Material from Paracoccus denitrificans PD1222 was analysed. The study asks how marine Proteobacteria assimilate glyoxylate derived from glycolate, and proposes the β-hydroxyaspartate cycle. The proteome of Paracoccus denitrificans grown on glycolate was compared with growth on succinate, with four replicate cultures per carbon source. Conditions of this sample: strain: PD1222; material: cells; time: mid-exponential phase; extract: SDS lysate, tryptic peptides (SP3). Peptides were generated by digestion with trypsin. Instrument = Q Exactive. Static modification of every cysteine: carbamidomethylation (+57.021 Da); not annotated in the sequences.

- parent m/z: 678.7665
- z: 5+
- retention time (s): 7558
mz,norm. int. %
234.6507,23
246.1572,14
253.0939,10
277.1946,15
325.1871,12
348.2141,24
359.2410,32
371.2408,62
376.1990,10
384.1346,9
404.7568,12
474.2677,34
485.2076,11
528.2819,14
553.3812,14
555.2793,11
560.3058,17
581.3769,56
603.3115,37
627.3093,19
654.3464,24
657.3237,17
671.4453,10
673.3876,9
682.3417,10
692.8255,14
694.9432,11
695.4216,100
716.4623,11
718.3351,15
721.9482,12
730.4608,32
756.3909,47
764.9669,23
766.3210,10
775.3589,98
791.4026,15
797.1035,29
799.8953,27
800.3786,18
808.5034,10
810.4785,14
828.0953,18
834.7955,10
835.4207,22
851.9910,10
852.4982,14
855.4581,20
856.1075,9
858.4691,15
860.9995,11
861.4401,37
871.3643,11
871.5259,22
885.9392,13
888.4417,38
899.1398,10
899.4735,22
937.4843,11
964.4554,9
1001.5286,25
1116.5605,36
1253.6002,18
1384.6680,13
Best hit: TRLPINITIRPLACTATIMHDLIGDEDLAR
Probability: 0.99
Modifications: only the fixed ones
Calculated mass: 3388.7959 Da
Mass error: +0.1 ppm
Bond coverage: 21 of 29
Source protein: inorganic diphosphatase (Pden_3659, A1B882)
Location: 104-133
Order not fixed by the main ion series: T1-L3, T8-L12, T17-I18, A29-R30
Matched peaks: {"b(4)++": 234.6507, "y(2)": 246.1572, "internal HD": 253.0939, "internal PIN": 325.1871, "b(6)++": 348.2141, "y(3)": 359.2410, "b(3)": 371.2408, "internal MHD": 384.1346, "b(7)++": 404.7568, "y(4)": 474.2677, "a(5)": 553.3812, "b(5)": 581.3769, "y(5)": 603.3115, "y(11)++": 627.3093, "y(12)++": 692.8255, "b(12)++": 694.9432, "b(6)": 695.4216, "y(6)": 718.3351, "b(13)-NH3++": 721.9482, "b(13)++": 730.4608, "y(7)": 775.3589, "b(21)+++": 797.1035, "y(14)++": 799.8953, "b(7)": 808.5034, "b(14)++": 810.4785, "b(22)+++": 834.7955, "y(15)++": 835.4207, "b(15)-H2O++": 851.9910, "b(15)-NH3++": 852.4982, "b(15)++": 860.9995, "y(23)+++": 861.4401, "y(16)++": 885.9392, "y(8)": 888.4417, "y(24)+++": 899.1398, "y(24)+++ 13C": 899.4735, "y(9)": 1001.5286, "y(10)": 1116.5605, "y(11)": 1253.6002, "y(12)": 1384.6680}